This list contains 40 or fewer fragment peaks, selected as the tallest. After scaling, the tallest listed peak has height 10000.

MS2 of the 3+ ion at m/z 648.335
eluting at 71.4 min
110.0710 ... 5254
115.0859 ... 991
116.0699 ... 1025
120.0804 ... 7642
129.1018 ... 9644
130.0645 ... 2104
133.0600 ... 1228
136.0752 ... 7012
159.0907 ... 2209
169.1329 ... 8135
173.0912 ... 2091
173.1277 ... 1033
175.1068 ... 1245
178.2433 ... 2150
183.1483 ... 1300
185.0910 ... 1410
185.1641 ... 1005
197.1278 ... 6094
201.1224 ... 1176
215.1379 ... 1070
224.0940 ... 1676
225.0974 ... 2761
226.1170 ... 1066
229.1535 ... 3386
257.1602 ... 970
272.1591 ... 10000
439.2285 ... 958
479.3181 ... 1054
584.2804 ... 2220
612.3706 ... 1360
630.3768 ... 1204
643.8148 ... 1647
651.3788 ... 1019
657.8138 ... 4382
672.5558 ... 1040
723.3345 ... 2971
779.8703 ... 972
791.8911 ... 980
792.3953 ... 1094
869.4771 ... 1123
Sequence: SHAGNKLAMQEFMILPVG - fairly confident
Mods: none | Chemical formula: C86H139N23O24S2 | Calculated mass: 1941.9805 Da | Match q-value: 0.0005 | Measured neutral mass: 1941.983 Da | Order not shown by the fragments: S1-H2, A3-E11, V17-G18
Annotated peaks: y3 at 272.1591, imm F at 120.0804, imm H at 110.0710, b12(2+) at 657.8138, b13(2+) at 723.3345, b2 at 225.0974, b11(2+) at 584.2804, y2 at 175.1068, b14(2+) at 779.8703

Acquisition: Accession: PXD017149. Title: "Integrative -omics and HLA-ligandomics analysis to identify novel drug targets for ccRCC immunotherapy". Biological source: Homo sapiens. Sample details: material: tumor tissue; clinical group: clear cell renal cell carcinoma; extract: HLA class II peptides (Tü39 and L243 immunoprecipitation). Digestion: none; peptides measured without protease treatment. Spectra from LTQ Orbitrap, fragmentation method HCD.